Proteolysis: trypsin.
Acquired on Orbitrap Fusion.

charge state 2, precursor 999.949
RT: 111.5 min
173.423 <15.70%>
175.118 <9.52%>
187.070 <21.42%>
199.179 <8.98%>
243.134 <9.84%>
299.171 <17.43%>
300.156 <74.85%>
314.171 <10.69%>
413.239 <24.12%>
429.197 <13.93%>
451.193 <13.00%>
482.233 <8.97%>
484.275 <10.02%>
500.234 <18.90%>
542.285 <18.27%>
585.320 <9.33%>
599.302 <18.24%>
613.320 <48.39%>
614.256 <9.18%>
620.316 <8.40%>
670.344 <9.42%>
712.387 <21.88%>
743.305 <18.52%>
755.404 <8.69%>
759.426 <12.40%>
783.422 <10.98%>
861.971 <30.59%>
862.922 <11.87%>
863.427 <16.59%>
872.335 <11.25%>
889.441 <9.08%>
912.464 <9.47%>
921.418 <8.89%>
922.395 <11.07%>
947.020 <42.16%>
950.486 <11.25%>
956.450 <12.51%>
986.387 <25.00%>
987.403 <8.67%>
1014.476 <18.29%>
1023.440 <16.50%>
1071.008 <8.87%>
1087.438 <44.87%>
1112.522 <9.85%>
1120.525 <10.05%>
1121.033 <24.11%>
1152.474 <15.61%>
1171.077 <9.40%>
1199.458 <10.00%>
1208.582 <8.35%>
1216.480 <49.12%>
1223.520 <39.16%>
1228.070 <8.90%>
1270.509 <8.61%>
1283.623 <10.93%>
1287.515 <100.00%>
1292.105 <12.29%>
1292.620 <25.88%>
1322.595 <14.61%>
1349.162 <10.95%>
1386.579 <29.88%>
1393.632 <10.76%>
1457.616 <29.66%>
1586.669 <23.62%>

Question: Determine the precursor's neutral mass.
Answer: It is 1997.883 Da, since (m/z − 1.00728) × 2 gives that value.

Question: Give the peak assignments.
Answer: 1287.52 y10 | 300.16 b3 | 1216.48 y9 | 613.32 b6 | 1087.44 y8 | 1223.52 y10-CH4SO | 1386.58 y11 | 1457.62 y12 | 986.39 y7 | 413.24 b4 | 1586.67 y13 | 712.39 b7 | 187.07 b2 | 743.31 y5 | 542.29 b5 | 1023.44 y8-CH4SO | 1152.47 y9-CH4SO | 451.19 y3 | 872.34 y6 | 922.40 y7-CH4SO | 783.42 b8 | 314.17 internal IEA | 1199.46 y9-NH3 | 243.13 internal IE | 175.12 y1 | 912.46 b9 | 585.32 a6 | 614.26 y4 | 1270.51 y10-NH3

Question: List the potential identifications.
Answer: DALIEAVAETNEEYM[+15.9949]ER (99%)